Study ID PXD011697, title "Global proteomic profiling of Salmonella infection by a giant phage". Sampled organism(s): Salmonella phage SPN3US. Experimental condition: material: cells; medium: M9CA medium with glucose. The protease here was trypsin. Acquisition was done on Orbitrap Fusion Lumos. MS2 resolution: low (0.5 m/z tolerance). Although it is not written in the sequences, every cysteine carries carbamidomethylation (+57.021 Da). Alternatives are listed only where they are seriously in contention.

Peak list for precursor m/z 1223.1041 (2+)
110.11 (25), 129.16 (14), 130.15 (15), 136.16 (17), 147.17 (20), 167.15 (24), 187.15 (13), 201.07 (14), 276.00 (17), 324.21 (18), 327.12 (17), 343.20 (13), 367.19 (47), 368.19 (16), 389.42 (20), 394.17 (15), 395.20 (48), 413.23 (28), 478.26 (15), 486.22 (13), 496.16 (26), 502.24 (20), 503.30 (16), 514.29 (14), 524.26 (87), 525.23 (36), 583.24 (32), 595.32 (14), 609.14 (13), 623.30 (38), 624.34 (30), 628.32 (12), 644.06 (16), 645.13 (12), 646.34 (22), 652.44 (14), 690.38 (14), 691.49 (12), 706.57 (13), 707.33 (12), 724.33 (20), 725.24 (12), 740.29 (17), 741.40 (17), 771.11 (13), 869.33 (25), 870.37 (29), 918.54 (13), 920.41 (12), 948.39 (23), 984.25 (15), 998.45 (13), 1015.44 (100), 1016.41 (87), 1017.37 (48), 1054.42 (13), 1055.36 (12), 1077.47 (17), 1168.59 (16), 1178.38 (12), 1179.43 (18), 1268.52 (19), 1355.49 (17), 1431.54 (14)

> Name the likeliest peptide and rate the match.
SLGHEVTGSDANVYPPMSTLLEK 99%

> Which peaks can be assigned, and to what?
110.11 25 imm. H
129.16 14 y1-H2O
130.15 15 n/a
136.16 17 imm. Y
147.17 20 y1
167.15 24 n/a
187.15 13 n/a
201.07 14 b2
276.00 17 y2
324.21 18 n/a
327.12 17 n/a
343.20 13 n/a
367.19 47 a4
368.19 16 n/a
389.42 20 n/a
394.17 15 n/a
395.20 48 b4
413.23 28 n/a
478.26 15 n/a
486.22 13 n/a
496.16 26 a5
502.24 20 y4
503.30 16 n/a
514.29 14 n/a
524.26 87 b5
525.23 36 b5 isotope
583.24 32 n/a
595.32 14 a6
609.14 13 n/a
623.30 38 b6
624.34 30 n/a
628.32 12 n/a
644.06 16 n/a
645.13 12 n/a
646.34 22 n/a
652.44 14 n/a
690.38 14 y6
691.49 12 n/a
706.57 13 n/a
707.33 12 n/a
724.33 20 b7
725.24 12 n/a
740.29 17 n/a
741.40 17 n/a
771.11 13 n/a
869.33 25 n/a
870.37 29 n/a
918.54 13 y8
920.41 12 n/a
948.39 23 n/a
984.25 15 n/a
998.45 13 n/a
1015.44 100 y9
1016.41 87 n/a
1017.37 48 n/a
1054.42 13 b11
1055.36 12 n/a
1077.47 17 n/a
1168.59 16 b12
1178.38 12 n/a
1179.43 18 n/a
1268.52 19 n/a
1355.49 17 n/a
1431.54 14 n/a

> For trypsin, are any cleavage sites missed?
The peptide contains none.

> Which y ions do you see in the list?
y1, y2, y4, y6, y8 and y9.

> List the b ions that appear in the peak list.
b2, b4, b5, b6, b7, b11 and b12.

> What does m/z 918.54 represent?
m/z 918.54 is assigned as y8, that is, the last 8 residues (PMSTLLEK), charge 1+.